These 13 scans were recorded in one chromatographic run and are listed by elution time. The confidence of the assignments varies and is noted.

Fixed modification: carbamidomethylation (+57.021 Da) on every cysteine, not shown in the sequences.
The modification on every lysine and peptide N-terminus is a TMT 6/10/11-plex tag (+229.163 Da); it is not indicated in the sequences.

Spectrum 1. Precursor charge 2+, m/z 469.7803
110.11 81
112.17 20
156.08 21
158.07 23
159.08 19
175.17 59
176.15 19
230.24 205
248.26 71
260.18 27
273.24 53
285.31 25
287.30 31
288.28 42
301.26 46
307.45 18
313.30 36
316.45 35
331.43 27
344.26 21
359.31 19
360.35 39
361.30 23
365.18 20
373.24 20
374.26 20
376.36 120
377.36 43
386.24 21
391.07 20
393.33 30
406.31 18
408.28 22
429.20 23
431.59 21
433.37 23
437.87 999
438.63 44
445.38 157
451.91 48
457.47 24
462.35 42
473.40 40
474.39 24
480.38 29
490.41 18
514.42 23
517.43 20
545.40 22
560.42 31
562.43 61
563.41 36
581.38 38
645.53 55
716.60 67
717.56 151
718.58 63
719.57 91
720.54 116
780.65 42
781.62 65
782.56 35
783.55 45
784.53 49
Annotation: none made
Putative peptide: no confident match
Neutral mass: 937.546 Da

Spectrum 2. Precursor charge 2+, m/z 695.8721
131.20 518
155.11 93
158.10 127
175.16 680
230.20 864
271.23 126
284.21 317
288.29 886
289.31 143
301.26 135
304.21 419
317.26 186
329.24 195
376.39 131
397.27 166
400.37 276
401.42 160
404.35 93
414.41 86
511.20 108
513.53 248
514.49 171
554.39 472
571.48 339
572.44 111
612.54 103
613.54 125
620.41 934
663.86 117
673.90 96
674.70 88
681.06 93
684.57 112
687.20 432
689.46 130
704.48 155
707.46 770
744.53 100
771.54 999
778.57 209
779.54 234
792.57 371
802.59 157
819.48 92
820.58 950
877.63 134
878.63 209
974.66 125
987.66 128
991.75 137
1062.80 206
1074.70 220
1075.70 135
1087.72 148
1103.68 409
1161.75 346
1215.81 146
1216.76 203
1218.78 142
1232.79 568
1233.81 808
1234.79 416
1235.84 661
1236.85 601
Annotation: none made
Putative peptide: unknown
Neutral mass: 1389.730 Da

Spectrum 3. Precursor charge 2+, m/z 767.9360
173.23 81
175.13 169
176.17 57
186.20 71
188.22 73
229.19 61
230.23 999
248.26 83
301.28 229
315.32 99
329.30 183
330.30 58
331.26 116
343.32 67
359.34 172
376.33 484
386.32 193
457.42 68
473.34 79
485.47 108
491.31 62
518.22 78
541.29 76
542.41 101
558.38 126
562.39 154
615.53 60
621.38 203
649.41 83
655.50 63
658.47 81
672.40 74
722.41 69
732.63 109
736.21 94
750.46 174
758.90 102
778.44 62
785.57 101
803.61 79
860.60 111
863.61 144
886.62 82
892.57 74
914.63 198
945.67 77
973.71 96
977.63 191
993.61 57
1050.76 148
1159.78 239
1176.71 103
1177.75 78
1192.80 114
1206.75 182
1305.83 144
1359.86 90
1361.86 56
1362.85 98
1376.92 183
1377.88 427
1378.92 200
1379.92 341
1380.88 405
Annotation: 376.33 y1 +K, 491.31 y2 +D, 562.39 y3 +A, 732.63 y5 +GI, 892.57 y6 +C, 993.61 y7 +T, 1206.75 y10 +GVG, 329.30 b1 +V, 386.32 b2 +G, 485.47 b3 +V, 542.41 b4 +G, 803.61 b6 +TC, 860.60 b7 +G, 973.71 b8 +I, 1159.78 b10 +AD, 359.34 y1-NH3, 473.34 y2-H2O, 658.47 y4-NH3, 785.57 b6-H2O, 301.28 a1, 457.42 a3, 615.53 a5, 945.67 a8, 758.90 parent-H2O++
Putative peptide: VGVGTCGIADK
ID confidence: 90%
Formula: C60[13C]8H117N15[15N]2O20S | Monoisotopic mass: 1533.8591 Da | Mass error: -1.0 ppm | Neutral mass: 1533.857 Da | Order not fixed by the main ion series: none

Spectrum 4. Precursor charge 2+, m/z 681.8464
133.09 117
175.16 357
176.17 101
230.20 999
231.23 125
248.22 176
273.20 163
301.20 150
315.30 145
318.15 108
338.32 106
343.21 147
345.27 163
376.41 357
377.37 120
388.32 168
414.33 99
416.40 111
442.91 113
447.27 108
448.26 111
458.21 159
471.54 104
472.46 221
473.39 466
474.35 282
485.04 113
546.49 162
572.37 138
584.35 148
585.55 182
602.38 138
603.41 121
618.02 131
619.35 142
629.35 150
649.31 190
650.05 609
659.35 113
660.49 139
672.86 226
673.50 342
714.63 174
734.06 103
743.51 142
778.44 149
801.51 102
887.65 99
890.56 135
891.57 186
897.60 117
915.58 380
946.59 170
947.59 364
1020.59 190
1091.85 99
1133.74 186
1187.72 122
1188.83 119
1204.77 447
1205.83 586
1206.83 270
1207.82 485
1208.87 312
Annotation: none made
Putative peptide: not identified
Neutral mass: 1361.678 Da

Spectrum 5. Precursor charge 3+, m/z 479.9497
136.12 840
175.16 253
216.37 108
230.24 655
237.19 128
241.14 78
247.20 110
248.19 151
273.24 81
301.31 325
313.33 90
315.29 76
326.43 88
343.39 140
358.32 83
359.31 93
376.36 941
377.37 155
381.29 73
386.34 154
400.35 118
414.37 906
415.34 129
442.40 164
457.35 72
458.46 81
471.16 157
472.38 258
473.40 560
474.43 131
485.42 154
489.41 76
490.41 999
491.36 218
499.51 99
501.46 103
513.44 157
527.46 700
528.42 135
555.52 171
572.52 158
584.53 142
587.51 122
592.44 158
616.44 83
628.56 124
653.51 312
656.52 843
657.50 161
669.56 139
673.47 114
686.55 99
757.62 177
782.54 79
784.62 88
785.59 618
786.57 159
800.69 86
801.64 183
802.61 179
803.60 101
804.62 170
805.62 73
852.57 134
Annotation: 376.36 y1 +K, 490.41 y2 +N, 653.51 y3 +Y, 782.54 y4 +E, 301.31 b1 +A, 414.37 b2 +L, 527.46 b3 +L, 656.52 b4 +E, 785.59 b5 +E, 358.32 y1-H2O, 359.31 y1-NH3, 472.38 y2-H2O, 273.24 a1, 386.34 a2, 499.51 a3, 136.12 Y immonium, 377.37 y1 M+1, 415.34 b2 M+1, 491.36 y2 M+1, 528.42 b3 M+1, 657.50 b4 M+1, 786.57 b5 M+1
Putative peptide: ALLEEYNK
ID confidence: 95%
Formula: C60[13C]8H110N12[15N]2O19 | Monoisotopic mass: 1436.8281 Da | Mass error: -0.6 ppm | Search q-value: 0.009 | Neutral mass: 1436.827 Da | Order not fixed by the main ion series: none

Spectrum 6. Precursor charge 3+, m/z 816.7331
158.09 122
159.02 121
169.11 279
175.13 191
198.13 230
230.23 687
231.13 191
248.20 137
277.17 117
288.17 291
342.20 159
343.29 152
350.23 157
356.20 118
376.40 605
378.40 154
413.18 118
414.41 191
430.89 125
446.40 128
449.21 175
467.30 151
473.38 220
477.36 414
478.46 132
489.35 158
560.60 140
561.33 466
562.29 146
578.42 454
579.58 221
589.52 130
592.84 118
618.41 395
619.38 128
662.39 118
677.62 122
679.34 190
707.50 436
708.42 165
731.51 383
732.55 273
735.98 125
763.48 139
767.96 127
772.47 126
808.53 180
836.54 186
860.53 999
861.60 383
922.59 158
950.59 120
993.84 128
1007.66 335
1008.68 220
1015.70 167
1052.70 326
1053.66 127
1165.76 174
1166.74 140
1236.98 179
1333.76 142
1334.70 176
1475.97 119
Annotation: none made
Putative peptide: no reliable match
Neutral mass: 2447.177 Da

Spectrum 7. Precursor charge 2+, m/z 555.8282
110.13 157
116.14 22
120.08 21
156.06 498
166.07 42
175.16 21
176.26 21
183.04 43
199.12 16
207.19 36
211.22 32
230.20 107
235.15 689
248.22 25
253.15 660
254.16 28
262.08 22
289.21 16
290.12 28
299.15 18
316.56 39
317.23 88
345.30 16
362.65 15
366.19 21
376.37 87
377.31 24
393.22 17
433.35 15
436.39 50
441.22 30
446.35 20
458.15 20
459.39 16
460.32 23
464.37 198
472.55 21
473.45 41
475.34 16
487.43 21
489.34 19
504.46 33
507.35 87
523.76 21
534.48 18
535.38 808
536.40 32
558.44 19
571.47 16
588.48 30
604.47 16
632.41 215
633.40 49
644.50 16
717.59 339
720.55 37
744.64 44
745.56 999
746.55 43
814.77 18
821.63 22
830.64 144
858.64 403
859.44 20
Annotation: none made
Putative peptide: no peptide assigned
Neutral mass: 1109.642 Da

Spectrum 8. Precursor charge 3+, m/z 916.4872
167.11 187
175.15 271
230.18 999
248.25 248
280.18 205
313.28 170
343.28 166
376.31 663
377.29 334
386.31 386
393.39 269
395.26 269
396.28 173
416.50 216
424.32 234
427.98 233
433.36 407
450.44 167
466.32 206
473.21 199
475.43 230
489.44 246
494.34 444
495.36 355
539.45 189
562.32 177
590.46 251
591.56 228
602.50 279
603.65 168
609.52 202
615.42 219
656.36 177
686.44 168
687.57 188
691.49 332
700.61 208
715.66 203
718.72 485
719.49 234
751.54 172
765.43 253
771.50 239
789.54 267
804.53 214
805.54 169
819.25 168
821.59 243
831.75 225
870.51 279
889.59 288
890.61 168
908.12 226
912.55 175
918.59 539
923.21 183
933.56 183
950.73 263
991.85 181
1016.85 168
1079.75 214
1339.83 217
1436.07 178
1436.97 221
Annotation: none made
Putative peptide: no confident match
Neutral mass: 2746.440 Da

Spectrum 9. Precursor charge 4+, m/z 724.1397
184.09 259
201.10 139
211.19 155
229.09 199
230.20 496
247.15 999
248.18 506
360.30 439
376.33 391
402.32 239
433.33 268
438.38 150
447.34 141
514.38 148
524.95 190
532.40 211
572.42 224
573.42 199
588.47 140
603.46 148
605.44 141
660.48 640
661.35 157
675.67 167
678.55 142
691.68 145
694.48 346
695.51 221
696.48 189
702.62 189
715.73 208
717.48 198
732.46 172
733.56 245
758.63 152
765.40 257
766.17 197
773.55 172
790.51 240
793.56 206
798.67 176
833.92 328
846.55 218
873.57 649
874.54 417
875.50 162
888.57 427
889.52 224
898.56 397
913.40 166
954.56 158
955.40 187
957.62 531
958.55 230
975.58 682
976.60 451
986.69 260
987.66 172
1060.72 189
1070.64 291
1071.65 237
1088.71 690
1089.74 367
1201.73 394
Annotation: none made
Putative peptide: unidentified
Neutral mass: 2892.530 Da

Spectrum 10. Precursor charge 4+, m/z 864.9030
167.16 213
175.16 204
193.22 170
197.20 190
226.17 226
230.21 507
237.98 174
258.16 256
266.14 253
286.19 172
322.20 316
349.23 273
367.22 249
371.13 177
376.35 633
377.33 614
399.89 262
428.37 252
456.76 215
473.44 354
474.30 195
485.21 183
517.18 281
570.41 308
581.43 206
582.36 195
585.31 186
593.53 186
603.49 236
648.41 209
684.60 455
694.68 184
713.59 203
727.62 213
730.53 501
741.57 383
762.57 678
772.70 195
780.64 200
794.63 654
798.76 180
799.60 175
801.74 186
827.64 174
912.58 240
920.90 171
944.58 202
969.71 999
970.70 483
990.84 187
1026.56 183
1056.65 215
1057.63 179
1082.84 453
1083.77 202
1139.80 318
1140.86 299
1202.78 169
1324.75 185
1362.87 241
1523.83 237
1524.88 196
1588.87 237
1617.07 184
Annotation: 175.16 y1 +R, 322.20 y2 +M[+15.9949], 581.43 y5 +GSD, 794.63 y15++, 920.90 y18++ +PGV, 237.98 b2++ +FP, 684.60 b4 +PL, 741.57 b5 +G, 399.89 b6++ +G, 428.37 b7++ +G, 969.71 b9 +GG, 1082.84 b10 +I, 1139.80 b11 +G, 570.41 b11++, 1617.07 b15, 780.64 b6-H2O, 713.59 a5, 827.64 a7, 970.70 b9 M+1, 1083.77 b10 M+1
Putative peptide: FPPLGGGGGIGYEANPGVPPATM[+15.9949]SGSMMGSDM[+15.9949]R
ID confidence: 30%
Runners-up: FPPLGGGGGIGYEANPGVPPATMSGSMM[+15.9949]GSDM[+15.9949]R (confidence 30%); FPPLGGGGGIGYEANPGVPPATMSGSM[+15.9949]MGSDM[+15.9949]R (confidence 25%)
Same sequence; the site is what is uncertain.
Neutral mass: 3455.583 Da

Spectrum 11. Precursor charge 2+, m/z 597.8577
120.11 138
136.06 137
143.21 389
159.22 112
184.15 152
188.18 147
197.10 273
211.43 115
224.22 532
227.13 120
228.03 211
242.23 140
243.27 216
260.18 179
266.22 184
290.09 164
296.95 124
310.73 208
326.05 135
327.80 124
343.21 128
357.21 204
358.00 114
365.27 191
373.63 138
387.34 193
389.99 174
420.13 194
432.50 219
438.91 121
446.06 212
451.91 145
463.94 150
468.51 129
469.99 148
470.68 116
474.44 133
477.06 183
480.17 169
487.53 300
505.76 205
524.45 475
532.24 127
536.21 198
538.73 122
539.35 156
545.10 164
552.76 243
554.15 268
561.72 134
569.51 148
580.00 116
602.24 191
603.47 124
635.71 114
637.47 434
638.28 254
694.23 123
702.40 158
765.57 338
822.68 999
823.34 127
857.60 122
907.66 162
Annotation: none made
Putative peptide: none found
Neutral mass: 1193.701 Da

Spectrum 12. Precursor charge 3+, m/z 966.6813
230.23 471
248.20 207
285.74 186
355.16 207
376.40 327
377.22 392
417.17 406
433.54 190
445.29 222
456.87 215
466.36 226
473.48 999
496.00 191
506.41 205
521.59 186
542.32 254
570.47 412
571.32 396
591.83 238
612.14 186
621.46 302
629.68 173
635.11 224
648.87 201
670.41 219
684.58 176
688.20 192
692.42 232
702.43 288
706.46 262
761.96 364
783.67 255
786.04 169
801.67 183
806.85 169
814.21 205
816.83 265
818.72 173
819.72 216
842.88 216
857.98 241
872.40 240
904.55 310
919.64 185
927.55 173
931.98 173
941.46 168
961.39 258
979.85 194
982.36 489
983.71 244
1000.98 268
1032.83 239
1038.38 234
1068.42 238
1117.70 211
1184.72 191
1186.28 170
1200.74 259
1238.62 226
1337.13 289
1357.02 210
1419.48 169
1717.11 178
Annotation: none made
Putative peptide: no reliable match
Neutral mass: 2897.022 Da

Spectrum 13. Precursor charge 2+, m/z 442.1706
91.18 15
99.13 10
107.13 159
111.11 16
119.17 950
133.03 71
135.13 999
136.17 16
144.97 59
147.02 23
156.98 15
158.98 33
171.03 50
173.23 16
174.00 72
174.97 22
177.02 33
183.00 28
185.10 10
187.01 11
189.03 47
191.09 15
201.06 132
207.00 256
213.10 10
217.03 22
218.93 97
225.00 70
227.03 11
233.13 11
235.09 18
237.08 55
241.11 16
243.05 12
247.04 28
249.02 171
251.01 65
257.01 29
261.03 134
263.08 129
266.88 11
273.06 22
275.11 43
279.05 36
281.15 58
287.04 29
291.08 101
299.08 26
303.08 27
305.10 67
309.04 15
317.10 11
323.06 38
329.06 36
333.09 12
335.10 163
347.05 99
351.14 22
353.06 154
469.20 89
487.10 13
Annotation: none made
Putative peptide: unassigned
Neutral mass: 882.327 Da

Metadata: Species of origin: Homo sapiens. Proteins were proteolysed with trypsin. Instrument and fragmentation method: Orbitrap Fusion, HCD. Low-resolution MS/MS; allow 0.5 m/z on fragment masses.